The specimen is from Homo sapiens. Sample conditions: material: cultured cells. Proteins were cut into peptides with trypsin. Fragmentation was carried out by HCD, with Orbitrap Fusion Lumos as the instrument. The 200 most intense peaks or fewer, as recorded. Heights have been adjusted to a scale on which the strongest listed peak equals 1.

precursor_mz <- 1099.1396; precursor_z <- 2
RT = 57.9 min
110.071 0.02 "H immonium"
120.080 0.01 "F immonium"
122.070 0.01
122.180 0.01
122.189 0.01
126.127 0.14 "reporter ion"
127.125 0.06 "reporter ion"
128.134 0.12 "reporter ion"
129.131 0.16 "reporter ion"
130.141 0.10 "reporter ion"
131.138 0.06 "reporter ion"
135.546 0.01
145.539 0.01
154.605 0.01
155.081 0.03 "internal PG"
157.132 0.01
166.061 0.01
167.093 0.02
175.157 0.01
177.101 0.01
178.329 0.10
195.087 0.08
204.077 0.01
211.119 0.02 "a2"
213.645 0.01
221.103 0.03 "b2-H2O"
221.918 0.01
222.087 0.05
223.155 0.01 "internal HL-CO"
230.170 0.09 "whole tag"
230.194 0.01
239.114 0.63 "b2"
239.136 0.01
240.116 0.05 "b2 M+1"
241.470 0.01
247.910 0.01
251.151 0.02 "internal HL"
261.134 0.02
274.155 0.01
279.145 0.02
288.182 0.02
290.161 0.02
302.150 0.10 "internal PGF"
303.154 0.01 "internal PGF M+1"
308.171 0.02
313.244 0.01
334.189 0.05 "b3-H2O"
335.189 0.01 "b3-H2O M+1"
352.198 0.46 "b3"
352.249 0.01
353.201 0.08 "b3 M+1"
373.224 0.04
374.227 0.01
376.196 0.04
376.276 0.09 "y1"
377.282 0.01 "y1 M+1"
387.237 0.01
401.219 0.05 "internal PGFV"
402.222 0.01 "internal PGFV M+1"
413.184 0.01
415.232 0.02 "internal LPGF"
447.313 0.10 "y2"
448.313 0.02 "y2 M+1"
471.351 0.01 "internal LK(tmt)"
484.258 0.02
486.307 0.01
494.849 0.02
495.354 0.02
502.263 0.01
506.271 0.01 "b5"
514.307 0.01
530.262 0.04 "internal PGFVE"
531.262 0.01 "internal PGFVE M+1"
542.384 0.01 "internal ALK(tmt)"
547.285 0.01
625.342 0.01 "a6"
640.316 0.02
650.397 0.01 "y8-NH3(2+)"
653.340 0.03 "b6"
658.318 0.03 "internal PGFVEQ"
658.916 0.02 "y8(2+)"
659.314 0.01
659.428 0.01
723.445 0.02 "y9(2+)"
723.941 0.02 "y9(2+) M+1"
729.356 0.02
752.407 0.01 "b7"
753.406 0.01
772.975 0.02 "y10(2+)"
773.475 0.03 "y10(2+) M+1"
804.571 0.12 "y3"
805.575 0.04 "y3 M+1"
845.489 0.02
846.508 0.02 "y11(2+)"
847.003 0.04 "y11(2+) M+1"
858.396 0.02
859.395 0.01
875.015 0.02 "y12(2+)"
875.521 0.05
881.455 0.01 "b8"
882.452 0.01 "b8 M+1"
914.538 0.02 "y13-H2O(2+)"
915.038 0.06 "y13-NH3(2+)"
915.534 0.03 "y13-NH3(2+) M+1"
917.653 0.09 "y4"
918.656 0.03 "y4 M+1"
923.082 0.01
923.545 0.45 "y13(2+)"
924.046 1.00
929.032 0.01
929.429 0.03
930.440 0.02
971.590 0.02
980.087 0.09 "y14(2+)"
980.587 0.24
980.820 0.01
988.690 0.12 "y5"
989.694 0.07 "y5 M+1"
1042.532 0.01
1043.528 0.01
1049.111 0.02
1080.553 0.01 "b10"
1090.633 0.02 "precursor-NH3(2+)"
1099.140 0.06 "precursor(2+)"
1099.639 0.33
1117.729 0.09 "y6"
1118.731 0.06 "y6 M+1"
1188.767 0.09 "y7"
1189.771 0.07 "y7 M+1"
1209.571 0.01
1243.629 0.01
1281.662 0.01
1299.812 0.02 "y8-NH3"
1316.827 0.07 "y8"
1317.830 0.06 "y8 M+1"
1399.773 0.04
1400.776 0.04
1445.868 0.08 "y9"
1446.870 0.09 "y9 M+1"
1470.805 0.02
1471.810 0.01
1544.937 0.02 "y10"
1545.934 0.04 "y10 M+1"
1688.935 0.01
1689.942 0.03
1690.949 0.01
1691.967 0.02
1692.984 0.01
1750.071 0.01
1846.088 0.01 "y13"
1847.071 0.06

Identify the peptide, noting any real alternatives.
1) THLPGFVEQAEALK(tmt)AK(tmt) (0.99)

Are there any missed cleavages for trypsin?
Missed after K14; count 1.